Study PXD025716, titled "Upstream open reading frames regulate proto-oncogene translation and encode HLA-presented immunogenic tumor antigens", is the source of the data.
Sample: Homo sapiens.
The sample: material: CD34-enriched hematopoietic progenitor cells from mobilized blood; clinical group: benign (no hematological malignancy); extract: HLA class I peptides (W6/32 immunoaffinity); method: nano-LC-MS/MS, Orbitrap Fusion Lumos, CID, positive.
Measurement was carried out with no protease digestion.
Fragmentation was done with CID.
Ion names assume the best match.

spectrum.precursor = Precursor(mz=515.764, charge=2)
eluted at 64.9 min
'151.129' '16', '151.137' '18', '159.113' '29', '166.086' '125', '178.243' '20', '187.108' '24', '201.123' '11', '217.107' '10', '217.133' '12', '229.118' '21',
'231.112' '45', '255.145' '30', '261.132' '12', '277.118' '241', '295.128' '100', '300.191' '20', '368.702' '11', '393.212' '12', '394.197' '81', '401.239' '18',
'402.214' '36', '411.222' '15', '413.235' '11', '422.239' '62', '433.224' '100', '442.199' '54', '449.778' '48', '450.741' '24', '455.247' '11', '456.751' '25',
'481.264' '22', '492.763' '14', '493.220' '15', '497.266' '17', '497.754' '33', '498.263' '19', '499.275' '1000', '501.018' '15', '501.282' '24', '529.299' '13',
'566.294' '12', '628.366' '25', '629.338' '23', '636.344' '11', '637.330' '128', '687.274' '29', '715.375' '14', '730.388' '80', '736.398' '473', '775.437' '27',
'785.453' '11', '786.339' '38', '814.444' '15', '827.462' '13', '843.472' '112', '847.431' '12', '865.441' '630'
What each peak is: y1 +F = 166.086, y2 +E = 295.128, y3 +V = 394.197, y6 +HLA = 715.375, y7 +V = 814.444, b5 = 566.294, b6 +A = 637.330, b7 +V = 736.398, b7^2+ = 368.702, b8 +E = 865.441, b8^2+ = 433.224, y2-H2O = 277.118, b8-H2O = 847.431, int(TV) = 201.123, int(VE) = 229.118
Interpretation: DTVHLAVEF (99%)
Monoisotopic mass: 1029.5131 Da | Bonds covered: 6 of 8 | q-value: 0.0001 | From protein: Leucine-rich alpha-2-glycoprotein (LRG1, P02750) | Residues: 69-77 | Observed mass: 1029.513 Da | Order taken from the database: D1-T2, H4-L5